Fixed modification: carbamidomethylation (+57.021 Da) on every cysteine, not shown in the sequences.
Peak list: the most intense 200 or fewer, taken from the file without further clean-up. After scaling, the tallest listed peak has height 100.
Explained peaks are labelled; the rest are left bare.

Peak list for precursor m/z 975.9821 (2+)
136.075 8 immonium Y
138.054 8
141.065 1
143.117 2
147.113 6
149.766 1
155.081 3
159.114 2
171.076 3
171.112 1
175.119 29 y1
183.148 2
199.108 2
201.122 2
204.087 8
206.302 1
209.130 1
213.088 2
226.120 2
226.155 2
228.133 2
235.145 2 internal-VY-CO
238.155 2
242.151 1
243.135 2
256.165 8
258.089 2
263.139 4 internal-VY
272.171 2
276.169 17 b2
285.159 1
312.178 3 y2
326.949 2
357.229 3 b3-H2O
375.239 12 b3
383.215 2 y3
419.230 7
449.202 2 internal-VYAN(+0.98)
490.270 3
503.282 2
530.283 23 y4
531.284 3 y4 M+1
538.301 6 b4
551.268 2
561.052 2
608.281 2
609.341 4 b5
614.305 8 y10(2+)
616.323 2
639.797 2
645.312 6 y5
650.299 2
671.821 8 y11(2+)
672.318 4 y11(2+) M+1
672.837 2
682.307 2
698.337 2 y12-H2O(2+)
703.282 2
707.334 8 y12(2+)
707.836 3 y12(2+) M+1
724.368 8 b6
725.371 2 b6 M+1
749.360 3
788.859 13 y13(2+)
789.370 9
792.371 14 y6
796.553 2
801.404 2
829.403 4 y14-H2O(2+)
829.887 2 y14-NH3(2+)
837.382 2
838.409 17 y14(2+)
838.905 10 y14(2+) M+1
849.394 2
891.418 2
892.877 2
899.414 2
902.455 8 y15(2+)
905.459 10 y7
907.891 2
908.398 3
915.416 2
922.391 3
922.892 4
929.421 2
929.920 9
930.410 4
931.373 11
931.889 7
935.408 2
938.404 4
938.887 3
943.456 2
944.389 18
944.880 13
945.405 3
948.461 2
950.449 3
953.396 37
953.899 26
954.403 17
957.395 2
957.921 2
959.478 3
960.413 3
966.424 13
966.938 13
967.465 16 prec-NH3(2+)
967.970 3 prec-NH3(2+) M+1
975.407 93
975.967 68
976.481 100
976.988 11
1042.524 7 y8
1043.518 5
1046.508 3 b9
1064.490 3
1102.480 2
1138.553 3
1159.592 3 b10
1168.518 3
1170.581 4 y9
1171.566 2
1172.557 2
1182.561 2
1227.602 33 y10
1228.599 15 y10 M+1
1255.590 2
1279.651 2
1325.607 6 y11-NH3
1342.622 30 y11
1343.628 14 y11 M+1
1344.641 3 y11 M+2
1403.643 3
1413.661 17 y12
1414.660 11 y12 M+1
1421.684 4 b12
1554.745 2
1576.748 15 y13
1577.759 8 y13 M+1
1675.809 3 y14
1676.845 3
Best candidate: FKVYAN(+0.98)GQHLFDFAHR [99%]
PTMs: deamidation on N6
Chemical formula: C92H127N25O23
Share of listed intensity explained: 41%
Species: Homo sapiens
Neutral mass: 1949.950 Da
Residues whose order the peaks leave open: none

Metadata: Species of origin: Homo sapiens. Sample conditions: material: colon mucosal biopsy (sigmoid colon); clinical group: healthy; treatment: formalin-fixed paraffin-embedded; time: 30 min at room temperature before stabilization; method: label-free nanoLC-MS/MS, Q Exactive Plus, positive HCD. The digesting enzyme was trypsin. Precursors were fragmented using HCD.